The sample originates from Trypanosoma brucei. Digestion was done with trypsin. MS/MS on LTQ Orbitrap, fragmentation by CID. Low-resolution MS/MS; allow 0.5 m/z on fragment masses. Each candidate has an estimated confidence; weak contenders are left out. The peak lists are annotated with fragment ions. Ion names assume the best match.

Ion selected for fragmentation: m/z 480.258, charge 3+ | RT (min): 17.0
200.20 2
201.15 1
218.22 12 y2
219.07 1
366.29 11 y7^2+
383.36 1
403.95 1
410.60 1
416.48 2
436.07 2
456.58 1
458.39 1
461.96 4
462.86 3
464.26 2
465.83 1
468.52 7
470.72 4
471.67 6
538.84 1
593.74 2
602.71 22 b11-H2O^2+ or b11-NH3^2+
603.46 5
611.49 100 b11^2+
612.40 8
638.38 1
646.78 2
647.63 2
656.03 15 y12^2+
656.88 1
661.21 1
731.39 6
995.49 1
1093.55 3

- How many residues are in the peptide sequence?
  13 residues.

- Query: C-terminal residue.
  It is lysine (K).

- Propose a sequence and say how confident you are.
  KSFQESASIKDAK (0.99)

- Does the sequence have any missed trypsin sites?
  The peptide has 2, after K1 and K10.

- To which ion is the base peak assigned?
  m/z 611.49 = b11^2+; the first 11 residues (KSFQESASIKD), charge 2+.

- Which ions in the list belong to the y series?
  y2, y7 and y12.